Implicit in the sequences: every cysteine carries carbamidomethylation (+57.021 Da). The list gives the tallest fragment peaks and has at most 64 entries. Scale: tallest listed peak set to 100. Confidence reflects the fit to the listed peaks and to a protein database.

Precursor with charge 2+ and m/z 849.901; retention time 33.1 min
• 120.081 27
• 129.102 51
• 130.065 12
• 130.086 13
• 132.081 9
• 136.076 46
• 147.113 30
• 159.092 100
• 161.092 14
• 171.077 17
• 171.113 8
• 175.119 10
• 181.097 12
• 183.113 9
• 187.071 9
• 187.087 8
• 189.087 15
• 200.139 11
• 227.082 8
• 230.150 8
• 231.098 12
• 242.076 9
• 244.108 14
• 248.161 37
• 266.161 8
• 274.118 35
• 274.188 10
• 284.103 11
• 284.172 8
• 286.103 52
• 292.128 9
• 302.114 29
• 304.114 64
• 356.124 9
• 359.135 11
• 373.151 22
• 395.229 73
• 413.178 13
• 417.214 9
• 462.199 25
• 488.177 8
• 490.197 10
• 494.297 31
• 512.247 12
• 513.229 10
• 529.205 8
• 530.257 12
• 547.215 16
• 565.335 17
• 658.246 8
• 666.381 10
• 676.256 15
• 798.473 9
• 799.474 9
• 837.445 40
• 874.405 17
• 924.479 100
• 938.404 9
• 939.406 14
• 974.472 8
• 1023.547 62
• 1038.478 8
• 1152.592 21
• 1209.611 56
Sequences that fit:
* TSDWGEVSGNTAVFTK (confidence 0.99)
Mods: none; Share of listed intensity explained: 76%; Backbone bonds with an ion: 13 of 15; Source protein: Cadherin-like domain-containing protein (VSAL_II0054, B6EQ41); Position in protein: 499-514; Taxon: Aliivibrio salmonicida; Neutral mass: 1697.787 Da; Order not shown by the fragments: T1-S2, G9-N10
Fragment assignments: 120.08: imm F; 129.10: y1-H2O; 130.09: y1-NH3; 147.11: y1; 159.09: imm W; 161.09: a2; 171.08: b2-H2O; 171.11: int(AV); 187.07: int(GE); 189.09: b2; 230.15: y2-H2O; 244.11: int(WG); 248.16: y2; 274.12: int(DW-CO); 286.10: b3-H2O; 302.11: int(DW); 304.11: b3; 359.14: int(DWG); 373.15: int(WGE); 395.23: y3; 462.20: a4; 488.18: int(DWGE); 490.20: b4; 494.30: y4; 529.21: b5-H2O; 547.22: b5; 565.34: y5; 658.25: b6-H2O; 666.38: y6; 676.26: b6; 837.45: y8; 924.48: y9; 1023.55: y10; 1152.59: y11; 1209.61: y12

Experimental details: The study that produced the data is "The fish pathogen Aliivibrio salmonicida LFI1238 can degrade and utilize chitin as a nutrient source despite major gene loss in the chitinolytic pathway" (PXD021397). Sample organism: Aliivibrio salmonicida LFI1238. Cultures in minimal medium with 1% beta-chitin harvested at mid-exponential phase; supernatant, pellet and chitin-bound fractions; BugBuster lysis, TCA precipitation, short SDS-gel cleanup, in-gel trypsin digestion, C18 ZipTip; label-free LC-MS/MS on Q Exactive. Digestion protease: trypsin. Instrument: Q Exactive, HCD.